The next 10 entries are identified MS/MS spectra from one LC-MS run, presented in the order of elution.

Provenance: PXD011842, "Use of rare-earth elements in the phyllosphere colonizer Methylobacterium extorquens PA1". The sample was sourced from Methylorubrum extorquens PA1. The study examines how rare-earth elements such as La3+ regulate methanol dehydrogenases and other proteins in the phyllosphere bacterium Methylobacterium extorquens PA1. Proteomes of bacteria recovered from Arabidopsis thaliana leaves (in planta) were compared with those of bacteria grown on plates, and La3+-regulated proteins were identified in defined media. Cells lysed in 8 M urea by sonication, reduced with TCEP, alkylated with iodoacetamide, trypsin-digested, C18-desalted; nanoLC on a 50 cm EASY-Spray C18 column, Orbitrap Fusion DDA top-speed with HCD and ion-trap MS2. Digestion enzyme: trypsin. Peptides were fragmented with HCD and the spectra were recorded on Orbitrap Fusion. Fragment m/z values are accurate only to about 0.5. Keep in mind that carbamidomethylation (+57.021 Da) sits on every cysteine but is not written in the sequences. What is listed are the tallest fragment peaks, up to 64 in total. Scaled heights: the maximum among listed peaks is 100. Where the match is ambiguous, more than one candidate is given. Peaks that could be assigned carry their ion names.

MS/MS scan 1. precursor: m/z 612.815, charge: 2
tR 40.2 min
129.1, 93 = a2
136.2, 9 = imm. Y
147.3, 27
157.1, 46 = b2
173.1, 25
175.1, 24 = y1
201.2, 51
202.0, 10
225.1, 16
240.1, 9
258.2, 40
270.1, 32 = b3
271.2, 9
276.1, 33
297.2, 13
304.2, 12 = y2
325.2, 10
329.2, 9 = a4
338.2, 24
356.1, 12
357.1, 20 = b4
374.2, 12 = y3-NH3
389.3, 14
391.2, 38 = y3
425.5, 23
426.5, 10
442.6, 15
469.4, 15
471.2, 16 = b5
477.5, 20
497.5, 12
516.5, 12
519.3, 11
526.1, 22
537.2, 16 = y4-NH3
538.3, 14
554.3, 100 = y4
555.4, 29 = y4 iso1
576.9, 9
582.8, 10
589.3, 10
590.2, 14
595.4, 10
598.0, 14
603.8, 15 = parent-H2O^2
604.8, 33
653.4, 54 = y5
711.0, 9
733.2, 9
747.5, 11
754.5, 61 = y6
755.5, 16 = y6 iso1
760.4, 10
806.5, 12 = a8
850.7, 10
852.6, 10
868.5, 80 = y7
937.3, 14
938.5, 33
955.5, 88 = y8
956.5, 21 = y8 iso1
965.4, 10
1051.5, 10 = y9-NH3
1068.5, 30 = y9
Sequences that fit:
* GVLSNTVYSER	very high, 99%

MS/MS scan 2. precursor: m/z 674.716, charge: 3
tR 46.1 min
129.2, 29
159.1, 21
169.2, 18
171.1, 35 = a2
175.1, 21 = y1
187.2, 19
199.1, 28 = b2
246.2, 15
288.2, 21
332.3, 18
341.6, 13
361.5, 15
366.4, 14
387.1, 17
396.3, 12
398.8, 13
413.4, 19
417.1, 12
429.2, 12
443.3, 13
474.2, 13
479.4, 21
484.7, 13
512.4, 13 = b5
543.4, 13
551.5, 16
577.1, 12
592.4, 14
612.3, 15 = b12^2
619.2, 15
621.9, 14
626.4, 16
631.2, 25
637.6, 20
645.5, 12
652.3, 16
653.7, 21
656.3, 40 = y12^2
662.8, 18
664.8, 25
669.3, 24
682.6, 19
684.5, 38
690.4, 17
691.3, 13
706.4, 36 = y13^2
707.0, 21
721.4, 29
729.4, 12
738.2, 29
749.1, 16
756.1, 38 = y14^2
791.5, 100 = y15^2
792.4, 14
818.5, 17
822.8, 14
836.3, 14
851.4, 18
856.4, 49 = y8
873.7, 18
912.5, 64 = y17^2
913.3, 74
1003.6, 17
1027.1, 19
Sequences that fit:
* VVIEAVTPEIDGGRSPVKR	high, 90%

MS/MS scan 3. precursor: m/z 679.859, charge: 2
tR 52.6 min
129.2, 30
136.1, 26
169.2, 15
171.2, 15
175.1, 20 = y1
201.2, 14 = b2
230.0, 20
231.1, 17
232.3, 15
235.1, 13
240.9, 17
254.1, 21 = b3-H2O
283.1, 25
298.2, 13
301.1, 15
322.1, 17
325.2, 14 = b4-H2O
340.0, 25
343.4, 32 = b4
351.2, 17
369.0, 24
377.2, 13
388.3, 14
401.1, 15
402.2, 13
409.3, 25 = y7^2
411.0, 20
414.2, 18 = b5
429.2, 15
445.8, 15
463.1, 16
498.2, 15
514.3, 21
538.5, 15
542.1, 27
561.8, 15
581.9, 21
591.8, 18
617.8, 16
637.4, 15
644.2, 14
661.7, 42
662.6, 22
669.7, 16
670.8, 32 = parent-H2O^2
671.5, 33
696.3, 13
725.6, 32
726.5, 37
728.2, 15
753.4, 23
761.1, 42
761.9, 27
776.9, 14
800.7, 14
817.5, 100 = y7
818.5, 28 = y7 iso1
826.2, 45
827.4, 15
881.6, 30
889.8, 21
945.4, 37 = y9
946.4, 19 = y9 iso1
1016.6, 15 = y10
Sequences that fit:
* LSAAAGAPLDM[Oxidation]IGR	high, 90%

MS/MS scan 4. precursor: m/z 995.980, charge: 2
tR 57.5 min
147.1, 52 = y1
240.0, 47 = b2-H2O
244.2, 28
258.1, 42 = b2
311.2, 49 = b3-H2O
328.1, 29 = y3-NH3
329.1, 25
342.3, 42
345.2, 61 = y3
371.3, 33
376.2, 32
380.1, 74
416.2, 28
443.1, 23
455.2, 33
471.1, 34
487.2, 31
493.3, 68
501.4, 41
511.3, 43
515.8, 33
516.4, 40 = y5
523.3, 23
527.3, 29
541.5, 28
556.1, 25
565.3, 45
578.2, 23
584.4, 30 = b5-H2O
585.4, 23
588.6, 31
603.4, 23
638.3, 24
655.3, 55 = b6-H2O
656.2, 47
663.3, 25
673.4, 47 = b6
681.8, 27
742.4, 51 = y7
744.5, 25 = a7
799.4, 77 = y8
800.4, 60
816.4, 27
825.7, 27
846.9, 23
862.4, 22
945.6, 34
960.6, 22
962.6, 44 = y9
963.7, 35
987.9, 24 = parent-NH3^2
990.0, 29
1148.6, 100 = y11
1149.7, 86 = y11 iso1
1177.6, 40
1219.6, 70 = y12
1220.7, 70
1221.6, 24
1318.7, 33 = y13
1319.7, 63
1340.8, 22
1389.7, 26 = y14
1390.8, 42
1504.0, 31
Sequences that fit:
* EQACLAVAGEYGPEGNVVK	very high, 99%

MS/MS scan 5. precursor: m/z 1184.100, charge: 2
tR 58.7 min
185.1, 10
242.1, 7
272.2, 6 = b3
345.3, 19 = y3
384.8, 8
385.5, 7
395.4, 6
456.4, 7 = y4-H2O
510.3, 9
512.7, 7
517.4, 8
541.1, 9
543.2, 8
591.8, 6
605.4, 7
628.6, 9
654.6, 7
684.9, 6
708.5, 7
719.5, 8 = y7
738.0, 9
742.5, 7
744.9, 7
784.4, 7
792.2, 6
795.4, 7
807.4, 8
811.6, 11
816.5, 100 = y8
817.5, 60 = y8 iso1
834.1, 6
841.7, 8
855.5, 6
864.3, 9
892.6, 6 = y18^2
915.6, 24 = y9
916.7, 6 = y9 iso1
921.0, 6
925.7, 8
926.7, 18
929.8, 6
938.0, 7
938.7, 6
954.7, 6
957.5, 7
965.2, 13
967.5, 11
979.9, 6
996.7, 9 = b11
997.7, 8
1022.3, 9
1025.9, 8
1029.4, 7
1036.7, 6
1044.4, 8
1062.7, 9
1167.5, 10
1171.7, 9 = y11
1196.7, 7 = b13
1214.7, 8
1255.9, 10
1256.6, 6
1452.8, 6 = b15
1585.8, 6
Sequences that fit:
* AEALQAAQAAAAEQQVPGSTEGIR	high, 90%

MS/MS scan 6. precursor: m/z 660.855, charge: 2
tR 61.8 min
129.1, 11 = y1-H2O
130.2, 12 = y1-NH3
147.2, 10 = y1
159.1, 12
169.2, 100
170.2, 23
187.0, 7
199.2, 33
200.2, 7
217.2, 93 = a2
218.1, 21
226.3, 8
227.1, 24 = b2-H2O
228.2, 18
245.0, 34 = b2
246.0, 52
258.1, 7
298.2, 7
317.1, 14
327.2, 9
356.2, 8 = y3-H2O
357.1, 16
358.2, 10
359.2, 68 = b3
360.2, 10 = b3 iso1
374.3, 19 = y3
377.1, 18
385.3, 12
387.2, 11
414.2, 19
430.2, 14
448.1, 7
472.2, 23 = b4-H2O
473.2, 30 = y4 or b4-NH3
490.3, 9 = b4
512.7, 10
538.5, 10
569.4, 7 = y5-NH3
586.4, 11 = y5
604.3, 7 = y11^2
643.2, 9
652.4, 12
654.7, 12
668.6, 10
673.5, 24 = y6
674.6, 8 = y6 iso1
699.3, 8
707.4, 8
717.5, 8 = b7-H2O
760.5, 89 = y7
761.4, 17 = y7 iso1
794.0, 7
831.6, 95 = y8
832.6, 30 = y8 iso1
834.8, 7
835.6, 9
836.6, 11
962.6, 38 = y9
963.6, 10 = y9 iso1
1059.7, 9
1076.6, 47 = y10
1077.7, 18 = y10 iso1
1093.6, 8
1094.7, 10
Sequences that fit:
* LMNMASSLVQVK	very high, 99%

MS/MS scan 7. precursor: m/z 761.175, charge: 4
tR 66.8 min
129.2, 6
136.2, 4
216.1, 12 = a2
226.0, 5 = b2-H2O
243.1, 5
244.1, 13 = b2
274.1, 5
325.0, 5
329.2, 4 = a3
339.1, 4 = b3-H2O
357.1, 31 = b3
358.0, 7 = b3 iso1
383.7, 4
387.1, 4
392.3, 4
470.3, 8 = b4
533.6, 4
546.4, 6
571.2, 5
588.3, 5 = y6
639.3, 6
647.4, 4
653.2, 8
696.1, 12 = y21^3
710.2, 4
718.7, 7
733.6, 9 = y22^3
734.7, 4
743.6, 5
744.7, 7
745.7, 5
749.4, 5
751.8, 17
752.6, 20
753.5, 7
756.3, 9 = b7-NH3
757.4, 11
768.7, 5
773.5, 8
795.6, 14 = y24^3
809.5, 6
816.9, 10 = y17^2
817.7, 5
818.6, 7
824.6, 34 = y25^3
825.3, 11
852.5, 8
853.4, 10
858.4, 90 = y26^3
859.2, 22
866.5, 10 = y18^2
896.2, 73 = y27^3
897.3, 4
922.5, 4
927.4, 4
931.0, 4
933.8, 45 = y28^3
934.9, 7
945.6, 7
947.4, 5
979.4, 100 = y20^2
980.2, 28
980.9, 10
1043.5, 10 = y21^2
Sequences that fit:
* NELLTSDALKPQVSGGPARPPLVLASASPR	very high, 99%

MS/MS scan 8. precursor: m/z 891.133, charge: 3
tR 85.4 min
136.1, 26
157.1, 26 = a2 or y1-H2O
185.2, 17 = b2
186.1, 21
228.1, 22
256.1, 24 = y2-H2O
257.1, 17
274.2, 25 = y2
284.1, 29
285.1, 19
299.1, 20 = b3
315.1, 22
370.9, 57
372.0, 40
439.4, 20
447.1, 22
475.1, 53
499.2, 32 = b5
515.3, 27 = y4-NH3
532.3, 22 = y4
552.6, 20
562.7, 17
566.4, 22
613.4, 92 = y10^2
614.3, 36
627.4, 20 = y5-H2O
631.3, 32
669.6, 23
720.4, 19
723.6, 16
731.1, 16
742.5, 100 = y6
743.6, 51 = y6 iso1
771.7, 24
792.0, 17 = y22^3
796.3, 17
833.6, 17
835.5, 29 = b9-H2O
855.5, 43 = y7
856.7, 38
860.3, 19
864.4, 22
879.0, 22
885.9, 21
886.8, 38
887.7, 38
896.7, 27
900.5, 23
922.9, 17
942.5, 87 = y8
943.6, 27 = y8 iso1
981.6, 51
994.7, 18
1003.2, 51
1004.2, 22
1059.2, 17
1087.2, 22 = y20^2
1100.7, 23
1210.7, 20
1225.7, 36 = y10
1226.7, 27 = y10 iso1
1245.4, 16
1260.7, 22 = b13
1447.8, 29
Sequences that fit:
* ALNAEIVAAHAAQADPWSLPIEEVR	high, 90%

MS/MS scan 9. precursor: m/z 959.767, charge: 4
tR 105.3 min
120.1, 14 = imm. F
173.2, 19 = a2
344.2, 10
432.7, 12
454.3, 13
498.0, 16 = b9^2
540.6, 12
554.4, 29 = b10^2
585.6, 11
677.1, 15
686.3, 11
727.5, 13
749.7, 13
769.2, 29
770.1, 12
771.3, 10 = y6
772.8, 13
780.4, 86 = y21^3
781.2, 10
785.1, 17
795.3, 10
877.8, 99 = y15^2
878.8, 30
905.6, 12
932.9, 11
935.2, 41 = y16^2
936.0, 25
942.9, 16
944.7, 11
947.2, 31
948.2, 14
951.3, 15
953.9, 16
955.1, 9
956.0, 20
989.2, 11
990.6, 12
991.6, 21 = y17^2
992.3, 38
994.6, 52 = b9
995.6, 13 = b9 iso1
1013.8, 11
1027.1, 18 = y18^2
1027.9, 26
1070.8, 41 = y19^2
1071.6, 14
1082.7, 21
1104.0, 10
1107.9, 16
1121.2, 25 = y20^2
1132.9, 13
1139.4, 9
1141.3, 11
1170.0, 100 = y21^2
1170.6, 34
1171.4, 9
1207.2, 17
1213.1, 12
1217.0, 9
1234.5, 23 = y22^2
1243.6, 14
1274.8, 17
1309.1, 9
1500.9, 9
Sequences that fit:
* TVAQRPEVILFDEPTSALDPISTGRIEELIEQLR	high, 90%

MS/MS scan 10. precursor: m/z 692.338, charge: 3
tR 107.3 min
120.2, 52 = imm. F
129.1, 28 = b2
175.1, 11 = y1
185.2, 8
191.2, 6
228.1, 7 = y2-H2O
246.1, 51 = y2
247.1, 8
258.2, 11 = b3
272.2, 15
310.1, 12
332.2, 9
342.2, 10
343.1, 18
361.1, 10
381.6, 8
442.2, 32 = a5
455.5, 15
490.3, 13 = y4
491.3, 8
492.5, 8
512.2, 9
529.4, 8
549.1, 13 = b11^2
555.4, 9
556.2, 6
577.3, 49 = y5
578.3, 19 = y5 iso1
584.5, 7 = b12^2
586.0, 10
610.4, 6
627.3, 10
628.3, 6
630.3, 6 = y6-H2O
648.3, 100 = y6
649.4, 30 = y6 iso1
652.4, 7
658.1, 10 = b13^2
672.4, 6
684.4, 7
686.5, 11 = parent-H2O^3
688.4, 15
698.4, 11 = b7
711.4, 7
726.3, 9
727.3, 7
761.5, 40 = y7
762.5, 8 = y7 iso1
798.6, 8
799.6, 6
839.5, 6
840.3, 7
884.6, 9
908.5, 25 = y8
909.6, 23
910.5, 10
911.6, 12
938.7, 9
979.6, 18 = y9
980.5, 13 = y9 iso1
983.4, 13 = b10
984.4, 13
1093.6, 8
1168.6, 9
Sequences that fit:
* GAEPDEVADVIAFLASEDAR	very high, 99%